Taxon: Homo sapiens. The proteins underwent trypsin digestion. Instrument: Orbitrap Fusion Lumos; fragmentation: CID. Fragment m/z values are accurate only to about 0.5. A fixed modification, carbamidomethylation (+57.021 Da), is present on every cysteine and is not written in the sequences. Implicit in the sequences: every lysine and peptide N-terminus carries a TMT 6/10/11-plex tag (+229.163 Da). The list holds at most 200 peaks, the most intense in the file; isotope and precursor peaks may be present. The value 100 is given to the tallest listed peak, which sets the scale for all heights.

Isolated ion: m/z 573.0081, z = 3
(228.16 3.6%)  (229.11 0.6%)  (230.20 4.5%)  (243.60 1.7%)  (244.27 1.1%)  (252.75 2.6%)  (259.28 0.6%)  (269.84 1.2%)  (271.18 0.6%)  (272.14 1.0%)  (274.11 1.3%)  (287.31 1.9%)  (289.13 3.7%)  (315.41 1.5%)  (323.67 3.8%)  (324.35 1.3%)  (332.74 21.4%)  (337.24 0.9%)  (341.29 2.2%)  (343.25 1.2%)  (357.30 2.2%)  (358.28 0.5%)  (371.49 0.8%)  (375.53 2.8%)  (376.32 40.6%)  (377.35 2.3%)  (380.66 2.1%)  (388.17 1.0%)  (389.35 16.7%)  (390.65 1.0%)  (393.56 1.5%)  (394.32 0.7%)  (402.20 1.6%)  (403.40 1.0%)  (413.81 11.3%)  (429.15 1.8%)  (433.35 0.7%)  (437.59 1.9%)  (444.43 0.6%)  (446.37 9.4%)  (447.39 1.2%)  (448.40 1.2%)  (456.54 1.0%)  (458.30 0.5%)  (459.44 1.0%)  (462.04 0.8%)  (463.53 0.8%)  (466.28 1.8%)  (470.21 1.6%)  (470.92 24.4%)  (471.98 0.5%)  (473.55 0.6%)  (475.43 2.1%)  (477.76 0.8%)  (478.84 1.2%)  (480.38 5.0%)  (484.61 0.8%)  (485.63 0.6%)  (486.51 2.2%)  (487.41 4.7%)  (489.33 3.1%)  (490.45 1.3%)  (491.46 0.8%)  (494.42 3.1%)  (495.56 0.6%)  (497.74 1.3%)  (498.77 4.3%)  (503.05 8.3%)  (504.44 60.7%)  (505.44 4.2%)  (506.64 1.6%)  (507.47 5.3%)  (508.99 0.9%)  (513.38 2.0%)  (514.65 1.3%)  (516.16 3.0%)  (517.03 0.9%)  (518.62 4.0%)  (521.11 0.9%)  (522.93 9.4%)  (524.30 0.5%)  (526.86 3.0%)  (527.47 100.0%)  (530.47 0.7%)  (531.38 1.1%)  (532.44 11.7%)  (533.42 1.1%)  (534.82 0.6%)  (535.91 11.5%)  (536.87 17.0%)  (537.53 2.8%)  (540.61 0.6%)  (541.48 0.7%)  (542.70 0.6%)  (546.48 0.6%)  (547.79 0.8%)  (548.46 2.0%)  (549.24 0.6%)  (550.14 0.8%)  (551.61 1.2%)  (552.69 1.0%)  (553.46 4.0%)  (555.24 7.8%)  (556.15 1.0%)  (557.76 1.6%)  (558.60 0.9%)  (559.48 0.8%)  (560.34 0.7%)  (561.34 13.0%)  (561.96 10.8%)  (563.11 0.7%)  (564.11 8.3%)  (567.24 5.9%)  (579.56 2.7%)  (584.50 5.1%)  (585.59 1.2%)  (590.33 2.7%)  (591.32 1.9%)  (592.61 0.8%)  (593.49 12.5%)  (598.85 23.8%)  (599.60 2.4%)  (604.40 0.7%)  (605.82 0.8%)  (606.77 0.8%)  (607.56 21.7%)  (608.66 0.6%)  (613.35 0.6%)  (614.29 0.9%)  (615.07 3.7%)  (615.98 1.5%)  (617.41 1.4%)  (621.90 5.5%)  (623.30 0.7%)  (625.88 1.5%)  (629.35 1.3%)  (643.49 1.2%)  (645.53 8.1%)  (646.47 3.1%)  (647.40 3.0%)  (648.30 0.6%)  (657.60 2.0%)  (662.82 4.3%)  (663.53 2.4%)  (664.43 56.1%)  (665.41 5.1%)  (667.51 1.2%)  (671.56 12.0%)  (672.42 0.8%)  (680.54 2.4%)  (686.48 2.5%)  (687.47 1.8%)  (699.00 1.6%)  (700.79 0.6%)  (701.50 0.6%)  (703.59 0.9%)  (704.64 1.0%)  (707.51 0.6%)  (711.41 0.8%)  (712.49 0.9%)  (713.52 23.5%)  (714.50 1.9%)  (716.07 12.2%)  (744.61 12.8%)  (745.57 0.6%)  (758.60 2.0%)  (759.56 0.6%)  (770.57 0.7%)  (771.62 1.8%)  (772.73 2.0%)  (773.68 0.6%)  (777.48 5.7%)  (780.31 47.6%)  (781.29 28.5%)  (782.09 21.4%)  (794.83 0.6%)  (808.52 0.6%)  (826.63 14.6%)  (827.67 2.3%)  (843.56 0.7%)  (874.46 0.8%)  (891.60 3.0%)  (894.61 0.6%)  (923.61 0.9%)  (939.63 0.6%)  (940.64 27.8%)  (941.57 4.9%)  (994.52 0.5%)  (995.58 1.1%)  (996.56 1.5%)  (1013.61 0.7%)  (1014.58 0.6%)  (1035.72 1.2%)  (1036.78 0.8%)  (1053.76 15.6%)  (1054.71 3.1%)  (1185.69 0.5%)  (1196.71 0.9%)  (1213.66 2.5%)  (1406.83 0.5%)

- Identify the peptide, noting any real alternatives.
  LQLELNLCQK (0.99)

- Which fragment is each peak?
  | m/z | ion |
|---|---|
| 527.47 | b7^2+ |
| 504.44 | y2 |
| 664.43 | y3 |
| 376.32 | y1 |
| 940.64 | b6 |
| 470.92 | b6^2+ |
| 713.52 | b4 |
| 607.56 | b8^2+ |
| 332.74 | y3^2+ |
| 389.35 | y4^2+ |
| 1053.76 | b7 |
| 826.63 | b5 |
| 671.56 | b9^2+ |
| 413.81 | b5^2+ |
| 446.37 | y5^2+ |
| 503.05 | y6^2+ |
| 777.48 | y4 |
| 584.50 | b3 |
| 665.41 | y3 iso1 |
| 941.57 | b6 iso1 |
| 487.41 | y2-NH3 |
| 505.44 | y2 iso1 |
| 1054.71 | b7 iso1 |
| 891.60 | y5 |
| 252.75 | y2^2+ |
| 1213.66 | b8 |
| 377.35 | y1 iso1 |
| 827.67 | b5 iso1 |
| 714.50 | b4 iso1 |
| 585.59 | b3 iso1 |

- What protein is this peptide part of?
  Centrosomal protein of 135 kDa (CEP135, Q66GS9), residues 368 to 377.

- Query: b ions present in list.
  b3, b4, b5, b6, b7, b8 and b9.